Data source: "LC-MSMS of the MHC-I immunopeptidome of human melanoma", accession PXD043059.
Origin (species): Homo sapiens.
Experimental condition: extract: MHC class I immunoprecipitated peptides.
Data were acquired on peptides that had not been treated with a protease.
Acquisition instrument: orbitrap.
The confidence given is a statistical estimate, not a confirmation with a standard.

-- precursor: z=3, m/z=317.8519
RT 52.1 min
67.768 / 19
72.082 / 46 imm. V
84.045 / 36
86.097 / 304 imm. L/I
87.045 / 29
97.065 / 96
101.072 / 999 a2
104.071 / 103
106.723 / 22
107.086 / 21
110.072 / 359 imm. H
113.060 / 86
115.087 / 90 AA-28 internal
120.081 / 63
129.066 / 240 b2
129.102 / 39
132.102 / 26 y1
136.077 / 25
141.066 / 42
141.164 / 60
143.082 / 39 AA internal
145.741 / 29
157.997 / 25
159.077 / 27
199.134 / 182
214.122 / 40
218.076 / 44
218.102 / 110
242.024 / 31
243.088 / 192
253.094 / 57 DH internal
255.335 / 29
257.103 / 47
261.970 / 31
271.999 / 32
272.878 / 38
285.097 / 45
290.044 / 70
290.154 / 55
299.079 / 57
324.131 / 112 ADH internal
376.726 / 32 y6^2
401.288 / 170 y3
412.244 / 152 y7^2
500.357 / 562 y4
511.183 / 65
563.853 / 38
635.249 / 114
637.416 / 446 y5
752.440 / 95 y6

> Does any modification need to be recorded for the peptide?
No modification to report.

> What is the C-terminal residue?
Leucine or isoleucine [L/I].

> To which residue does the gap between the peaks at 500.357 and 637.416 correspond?
The interval measures 137.059 and matches histidine (H), residue mass 137.059.

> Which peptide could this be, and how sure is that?
1. GAADHVRLL: very high, 99%